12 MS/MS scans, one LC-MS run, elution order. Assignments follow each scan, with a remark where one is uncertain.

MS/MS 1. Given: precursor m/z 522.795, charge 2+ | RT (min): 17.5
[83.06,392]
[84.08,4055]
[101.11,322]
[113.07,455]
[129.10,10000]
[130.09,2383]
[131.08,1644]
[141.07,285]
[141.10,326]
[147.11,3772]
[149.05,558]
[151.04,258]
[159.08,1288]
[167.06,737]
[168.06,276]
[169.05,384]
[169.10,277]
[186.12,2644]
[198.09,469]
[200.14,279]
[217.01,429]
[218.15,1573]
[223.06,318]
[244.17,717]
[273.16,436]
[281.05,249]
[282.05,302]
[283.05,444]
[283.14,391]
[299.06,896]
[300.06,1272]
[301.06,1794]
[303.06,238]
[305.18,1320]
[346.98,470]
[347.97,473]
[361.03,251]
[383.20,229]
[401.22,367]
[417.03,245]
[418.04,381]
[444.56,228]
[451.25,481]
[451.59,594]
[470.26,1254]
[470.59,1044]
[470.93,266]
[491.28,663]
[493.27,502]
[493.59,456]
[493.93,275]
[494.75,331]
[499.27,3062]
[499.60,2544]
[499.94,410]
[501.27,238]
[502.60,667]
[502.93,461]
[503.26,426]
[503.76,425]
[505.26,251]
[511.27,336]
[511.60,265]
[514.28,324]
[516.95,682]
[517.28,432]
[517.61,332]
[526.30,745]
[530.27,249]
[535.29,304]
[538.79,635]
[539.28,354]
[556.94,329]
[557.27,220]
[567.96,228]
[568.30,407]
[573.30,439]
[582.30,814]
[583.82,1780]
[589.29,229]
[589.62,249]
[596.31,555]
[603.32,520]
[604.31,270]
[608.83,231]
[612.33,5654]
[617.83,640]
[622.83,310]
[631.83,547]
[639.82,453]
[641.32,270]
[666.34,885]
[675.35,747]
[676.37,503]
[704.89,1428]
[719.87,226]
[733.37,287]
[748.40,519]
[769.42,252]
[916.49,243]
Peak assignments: 147.11: y1, 244.17: y2, 526.30: y5, 641.32: y6, 769.42: y7, 916.49: y8, 401.22: b7 2+, 129.10: y1-H2O, 130.09: y1-NH3, 101.11: a1, 514.28: prec-NH3 2+, 84.08: Imm-K-NH3
Candidate sequences:
1) KFKDPNAPK	90%
Observed mass: 1043.575 Da

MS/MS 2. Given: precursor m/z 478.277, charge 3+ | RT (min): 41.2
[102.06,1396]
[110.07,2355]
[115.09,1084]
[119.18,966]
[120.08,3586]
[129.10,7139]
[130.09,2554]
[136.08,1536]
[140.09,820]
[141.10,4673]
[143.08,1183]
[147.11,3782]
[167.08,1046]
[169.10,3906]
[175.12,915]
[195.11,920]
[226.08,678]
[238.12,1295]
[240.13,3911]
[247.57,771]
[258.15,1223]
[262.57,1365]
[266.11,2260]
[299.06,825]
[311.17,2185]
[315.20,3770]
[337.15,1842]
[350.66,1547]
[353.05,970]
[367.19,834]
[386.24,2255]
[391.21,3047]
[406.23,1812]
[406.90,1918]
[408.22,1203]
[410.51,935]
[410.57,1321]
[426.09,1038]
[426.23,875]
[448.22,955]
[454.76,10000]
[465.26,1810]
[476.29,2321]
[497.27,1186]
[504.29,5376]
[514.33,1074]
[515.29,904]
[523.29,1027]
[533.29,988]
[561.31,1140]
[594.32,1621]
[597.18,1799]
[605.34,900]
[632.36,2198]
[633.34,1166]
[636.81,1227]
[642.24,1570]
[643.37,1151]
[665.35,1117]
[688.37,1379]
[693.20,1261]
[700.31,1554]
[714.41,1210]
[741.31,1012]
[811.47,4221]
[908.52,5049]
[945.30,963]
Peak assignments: 147.11: y1, 533.29: y4, 632.36: y5, 465.26: y8 2+, 391.21: b3, 504.29: b4, 688.37: b6, 515.29: b9 2+, 129.10: y1-H2O, 130.09: y1-NH3, 258.15: y2-H2O, 386.24: y3-H2O, 408.22: y7-NH3 2+, 476.29: a4, 102.06: Imm-E, 120.08: Imm-F
Candidate sequences:
1) RSFIPSLVEKEK	99%
From protein: Ribosome biogenesis protein BOP1 (Bop1, P97452) | Organism: Mus musculus | Observed mass: 1431.809 Da

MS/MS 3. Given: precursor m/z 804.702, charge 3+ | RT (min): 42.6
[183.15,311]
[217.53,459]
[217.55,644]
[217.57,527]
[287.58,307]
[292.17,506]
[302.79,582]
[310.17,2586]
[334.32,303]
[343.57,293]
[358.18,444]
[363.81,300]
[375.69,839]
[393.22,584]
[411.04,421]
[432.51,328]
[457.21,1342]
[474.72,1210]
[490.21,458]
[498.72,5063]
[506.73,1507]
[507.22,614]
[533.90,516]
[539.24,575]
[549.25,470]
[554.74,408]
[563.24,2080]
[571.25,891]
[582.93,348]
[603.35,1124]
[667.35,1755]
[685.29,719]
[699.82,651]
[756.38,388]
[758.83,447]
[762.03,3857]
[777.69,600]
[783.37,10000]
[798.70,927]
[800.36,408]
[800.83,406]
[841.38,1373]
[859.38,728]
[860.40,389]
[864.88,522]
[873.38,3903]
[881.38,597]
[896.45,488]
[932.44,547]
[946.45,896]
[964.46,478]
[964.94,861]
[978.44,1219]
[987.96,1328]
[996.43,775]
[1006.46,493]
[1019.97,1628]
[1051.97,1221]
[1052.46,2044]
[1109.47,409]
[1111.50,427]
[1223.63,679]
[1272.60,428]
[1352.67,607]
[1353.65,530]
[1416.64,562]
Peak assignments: 310.17: y2, 457.21: y3, 667.35: y5, 896.45: y7, 1416.64: y11, 375.69: b6 2+, 996.43: b8, 498.72: b8 2+, 563.24: b9 2+, 685.29: b11 2+, 758.83: b12 2+, 873.38: b14 2+, 978.44: b16 2+, 1051.97: b17 2+, 603.35: y5-CH4SO, 699.82: y11-H2O 2+, 490.21: b8-NH3 2+, 554.74: b9-NH3 2+, 800.36: b13-H2O 2+, 800.83: b13-NH3 2+, 864.88: b14-NH3 2+, 783.37: prec-CH4SO 3+, 798.70: prec-H2O 3+, 358.18: int(PLM[Oxidation]), 1052.46: b17 2+ iso1
Candidate sequences:
1) RRGHNEMDEPM[Oxidation]FTQPLM[Oxidation]YK	90%
From protein: 2-oxoglutarate dehydrogenase-like, mitochondrial (Ogdhl, E9Q7L0) | Organism: Mus musculus | Observed mass: 2411.084 Da

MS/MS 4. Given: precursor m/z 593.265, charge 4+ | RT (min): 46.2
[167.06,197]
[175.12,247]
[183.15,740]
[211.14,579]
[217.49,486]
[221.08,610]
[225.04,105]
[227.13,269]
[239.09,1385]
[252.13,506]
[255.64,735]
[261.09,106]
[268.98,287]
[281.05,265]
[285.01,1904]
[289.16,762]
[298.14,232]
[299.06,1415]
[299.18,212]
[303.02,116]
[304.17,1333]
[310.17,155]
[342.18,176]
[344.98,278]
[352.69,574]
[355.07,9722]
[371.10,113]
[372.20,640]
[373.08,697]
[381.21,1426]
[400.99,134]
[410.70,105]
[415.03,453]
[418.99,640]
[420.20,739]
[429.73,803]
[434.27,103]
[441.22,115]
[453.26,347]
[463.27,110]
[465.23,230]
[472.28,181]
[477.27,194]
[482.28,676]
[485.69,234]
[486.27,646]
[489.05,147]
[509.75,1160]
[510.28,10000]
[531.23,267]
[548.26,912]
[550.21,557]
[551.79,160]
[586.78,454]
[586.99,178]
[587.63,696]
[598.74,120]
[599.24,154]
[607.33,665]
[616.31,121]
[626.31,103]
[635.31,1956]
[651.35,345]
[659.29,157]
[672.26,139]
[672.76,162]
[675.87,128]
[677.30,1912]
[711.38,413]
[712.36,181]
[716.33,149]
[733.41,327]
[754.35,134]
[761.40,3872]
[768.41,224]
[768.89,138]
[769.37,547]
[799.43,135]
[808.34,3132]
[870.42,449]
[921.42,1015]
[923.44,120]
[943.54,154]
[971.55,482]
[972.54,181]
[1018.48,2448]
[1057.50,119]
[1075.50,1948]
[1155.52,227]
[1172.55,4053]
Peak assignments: 310.17: y2, 441.22: y3, 651.35: y5, 465.23: b4, 485.69: b8 2+, 550.21: b9 2+, 598.74: b10 2+, 672.26: b11 2+, 599.24: b10 2+ iso1, 672.76: b11 2+ iso1
Candidate sequences:
1) RNGHNEM[Oxidation]DEPM[Oxidation]FTQPLMYK	90%
From protein: 2-oxoglutarate dehydrogenase complex component E1 (Ogdh, Q60597) | Organism: Mus musculus | Observed mass: 2369.031 Da

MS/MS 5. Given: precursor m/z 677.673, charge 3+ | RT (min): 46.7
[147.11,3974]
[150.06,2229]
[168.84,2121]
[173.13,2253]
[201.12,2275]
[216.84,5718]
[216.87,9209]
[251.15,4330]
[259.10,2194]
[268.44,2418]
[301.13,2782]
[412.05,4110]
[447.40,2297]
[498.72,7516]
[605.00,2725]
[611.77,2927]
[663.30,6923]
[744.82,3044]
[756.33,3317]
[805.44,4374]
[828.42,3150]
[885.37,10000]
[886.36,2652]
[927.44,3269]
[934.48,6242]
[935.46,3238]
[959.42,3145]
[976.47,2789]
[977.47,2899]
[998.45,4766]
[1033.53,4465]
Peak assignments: 147.11: y1, 805.44: y7, 934.48: y8, 1033.53: y9, 251.15: b2, 756.33: b6, 885.37: b7, 998.45: b8
Candidate sequences:
1) LHDFQDEIVENSVTKEK	90%
From protein: E3 ubiquitin-protein ligase BRE1A (Rnf20, Q5DTM8) | Organism: Mus musculus | Observed mass: 2029.997 Da

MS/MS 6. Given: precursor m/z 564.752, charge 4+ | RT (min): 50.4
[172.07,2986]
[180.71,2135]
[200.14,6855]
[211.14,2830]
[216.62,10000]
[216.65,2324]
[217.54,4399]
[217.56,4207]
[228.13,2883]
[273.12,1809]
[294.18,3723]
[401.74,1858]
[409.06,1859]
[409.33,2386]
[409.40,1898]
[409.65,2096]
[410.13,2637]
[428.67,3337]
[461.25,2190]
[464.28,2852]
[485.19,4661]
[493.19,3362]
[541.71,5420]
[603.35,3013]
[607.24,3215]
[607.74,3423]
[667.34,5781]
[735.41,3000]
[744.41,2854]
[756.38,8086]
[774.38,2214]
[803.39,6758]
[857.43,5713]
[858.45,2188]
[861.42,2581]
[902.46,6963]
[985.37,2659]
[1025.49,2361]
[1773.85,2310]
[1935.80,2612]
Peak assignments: 667.34: y5, 428.67: b7 2+, 985.37: b8, 493.19: b8 2+, 541.71: b9 2+, 607.24: b10 2+, 603.35: y5-CH4SO, 607.74: b10 2+ iso1
Candidate sequences:
1) RGHNEM[Oxidation]DEPMFTQPLM[Oxidation]YK	90%
From protein: 2-oxoglutarate dehydrogenase-like, mitochondrial (Ogdhl, E9Q7L0) | Organism: Mus musculus | Observed mass: 2254.979 Da
Looks chimeric with: NGTTYEGIFK (2+, m/z 565.28): 172.07: b2, 273.12: b3, 294.18: y2, 464.28: y4, 756.38: y6, 857.43: y7

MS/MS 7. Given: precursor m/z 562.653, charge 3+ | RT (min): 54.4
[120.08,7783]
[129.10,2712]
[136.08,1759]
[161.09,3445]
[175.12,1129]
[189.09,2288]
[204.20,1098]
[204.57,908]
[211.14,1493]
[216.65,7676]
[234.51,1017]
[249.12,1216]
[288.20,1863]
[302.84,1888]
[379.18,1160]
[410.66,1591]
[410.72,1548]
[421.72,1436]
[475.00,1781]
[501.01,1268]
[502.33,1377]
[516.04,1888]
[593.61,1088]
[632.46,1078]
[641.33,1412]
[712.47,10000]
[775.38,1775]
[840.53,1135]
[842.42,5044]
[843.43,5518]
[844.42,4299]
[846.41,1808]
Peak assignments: 175.12: y1, 288.20: y2, 502.33: y4, 712.47: y6, 840.53: y7, 775.38: b8, 846.41: b9, 120.08: Imm-F
Candidate sequences:
1) ARGAFSGQAQPLLTLR	90%
From protein: TBC1 domain family member 5 (Tbc1d5, Q80XQ2) | Organism: Mus musculus | Observed mass: 1684.937 Da

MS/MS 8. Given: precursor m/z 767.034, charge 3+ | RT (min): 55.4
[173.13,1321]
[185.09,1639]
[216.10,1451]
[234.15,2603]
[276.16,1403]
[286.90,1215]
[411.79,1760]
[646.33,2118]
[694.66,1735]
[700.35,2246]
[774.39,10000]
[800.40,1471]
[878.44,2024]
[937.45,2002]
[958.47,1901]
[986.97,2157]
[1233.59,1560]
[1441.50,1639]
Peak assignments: 234.15: y2, 646.33: b5, 774.39: b6, 958.47: b8, 1233.59: b11, 185.09: int(PS)
Candidate sequences:
1) NDFRLQPSSTSESM[Oxidation]DQLLSK	90%
From protein: Ataxin-2 (Atxn2, O70305) | Organism: Mus musculus | Observed mass: 2298.080 Da

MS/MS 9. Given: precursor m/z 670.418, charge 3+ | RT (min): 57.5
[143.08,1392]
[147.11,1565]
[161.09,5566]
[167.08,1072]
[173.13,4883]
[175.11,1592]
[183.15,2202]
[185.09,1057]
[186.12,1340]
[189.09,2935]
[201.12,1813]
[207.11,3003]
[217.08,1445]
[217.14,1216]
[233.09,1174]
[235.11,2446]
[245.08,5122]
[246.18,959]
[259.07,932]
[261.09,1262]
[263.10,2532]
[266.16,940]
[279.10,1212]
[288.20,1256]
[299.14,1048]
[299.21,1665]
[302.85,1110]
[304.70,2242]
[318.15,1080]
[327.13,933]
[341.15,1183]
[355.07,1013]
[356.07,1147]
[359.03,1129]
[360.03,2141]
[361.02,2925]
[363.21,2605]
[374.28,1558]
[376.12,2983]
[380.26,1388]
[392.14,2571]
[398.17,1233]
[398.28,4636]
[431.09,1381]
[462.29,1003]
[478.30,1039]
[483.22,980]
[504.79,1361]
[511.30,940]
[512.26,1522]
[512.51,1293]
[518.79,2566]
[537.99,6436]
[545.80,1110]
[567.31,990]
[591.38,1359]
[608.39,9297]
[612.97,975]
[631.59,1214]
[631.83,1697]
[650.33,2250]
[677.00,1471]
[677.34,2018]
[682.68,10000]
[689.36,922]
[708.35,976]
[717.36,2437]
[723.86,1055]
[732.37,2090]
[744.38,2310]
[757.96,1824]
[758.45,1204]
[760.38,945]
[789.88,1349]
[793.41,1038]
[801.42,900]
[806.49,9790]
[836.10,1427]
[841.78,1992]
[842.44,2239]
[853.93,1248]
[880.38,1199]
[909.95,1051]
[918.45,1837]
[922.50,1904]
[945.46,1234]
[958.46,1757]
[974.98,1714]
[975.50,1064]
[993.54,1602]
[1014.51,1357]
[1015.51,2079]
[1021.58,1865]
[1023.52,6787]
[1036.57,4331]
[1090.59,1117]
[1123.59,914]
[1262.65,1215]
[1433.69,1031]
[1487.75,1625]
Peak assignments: 511.30: y10 2+, 757.96: y15 2+, 806.49: y16 2+, 299.21: b3, 398.28: b4, 380.26: b4-H2O, 478.30: b5-NH3
Candidate sequences:
1) LGKVPPAVIIPPAAPLSGRR	60%
Observed mass: 2008.232 Da

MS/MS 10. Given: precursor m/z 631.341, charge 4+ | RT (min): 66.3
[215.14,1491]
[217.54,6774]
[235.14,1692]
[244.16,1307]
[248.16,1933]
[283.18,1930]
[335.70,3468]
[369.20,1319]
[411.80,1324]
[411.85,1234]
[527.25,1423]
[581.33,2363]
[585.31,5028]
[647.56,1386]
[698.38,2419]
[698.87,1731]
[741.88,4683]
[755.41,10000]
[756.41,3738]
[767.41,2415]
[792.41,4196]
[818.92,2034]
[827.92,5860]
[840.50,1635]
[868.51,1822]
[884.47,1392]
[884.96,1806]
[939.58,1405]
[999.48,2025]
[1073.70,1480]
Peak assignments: 248.16: y2, 698.38: y11 2+, 741.88: y12 2+, 792.41: y13 2+, 827.92: y14 2+, 884.47: y15 2+, 585.31: b6, 755.41: b8, 868.51: b9, 840.50: y7-H2O, 818.92: y14-H2O 2+, 369.20: b8-H2O 2+, 215.14: int(IT), 884.96: y15 2+ iso1
Candidate sequences:
1) TGRVGNLGLATSFFNERNINITK	45%
2) TGRVGNLGLATSFFNERNLNITK	45%
Observed mass: 2521.335 Da

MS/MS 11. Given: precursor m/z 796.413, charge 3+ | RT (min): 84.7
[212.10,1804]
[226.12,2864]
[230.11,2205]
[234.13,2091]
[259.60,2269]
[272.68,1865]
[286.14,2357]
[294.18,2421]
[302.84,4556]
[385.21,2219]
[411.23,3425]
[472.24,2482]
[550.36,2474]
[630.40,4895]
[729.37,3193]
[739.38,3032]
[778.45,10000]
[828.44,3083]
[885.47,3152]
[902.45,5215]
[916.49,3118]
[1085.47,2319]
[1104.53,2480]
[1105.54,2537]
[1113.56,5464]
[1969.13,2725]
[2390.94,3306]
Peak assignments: 294.18: y2, 739.38: y7, 902.45: y8, 1104.53: y10, 472.24: b4, 729.37: b7, 828.44: b8, 885.47: b9, 1113.56: b11, 286.14: int(GID), 385.21: int(VGID), 1105.54: y10 iso1
Candidate sequences:
1) KEDVGTVVGIDLGTTYSCVGVFK	90%
From protein: Endoplasmic reticulum chaperone BiP (Hspa5, P20029) | Organism: Mus musculus | Observed mass: 2386.217 Da

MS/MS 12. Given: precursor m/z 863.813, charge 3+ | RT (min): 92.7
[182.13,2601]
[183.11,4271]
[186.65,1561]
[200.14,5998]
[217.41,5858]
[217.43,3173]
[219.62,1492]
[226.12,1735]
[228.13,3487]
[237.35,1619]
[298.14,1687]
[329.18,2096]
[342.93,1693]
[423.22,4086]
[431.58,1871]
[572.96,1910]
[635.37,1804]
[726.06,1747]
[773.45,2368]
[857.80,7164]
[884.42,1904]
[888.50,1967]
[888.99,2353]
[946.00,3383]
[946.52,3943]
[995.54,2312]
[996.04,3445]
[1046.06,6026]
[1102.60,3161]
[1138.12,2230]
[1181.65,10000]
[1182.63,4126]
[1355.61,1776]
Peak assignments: 423.22: y3, 635.37: y5, 773.45: y13 2+, 888.50: y15 2+, 946.00: y16 2+, 995.54: y17 2+, 1046.06: y18 2+, 1102.60: y19 2+, 1138.12: y20 2+, 1181.65: y21 2+, 228.13: b2, 298.14: b3-NH3, 200.14: a2, 857.80: prec-H2O 3+, 888.99: y15 2+ iso1, 996.04: y17 2+ iso1
Candidate sequences:
1) QVSALTVDTEERLKGVIDLVFEK	90%
From protein: Eukaryotic translation initiation factor 4 gamma 3 (Eif4g3, Q80XI3) | Organism: Mus musculus | Observed mass: 2588.417 Da

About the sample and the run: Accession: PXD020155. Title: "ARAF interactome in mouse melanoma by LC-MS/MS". The sample was obtained from Mus musculus. Sample conditions: strain: NRAS-mutated mouse melanoma cells; material: cultured melanoma cells; medium: HAM F-12 with 10% fetal bovine serum; extract: anti-ARAF immunoprecipitation, on-bead tryptic digest. For digestion, trypsin was used. Peptides were fragmented with HCD and the spectra were recorded on Q Exactive HF-X.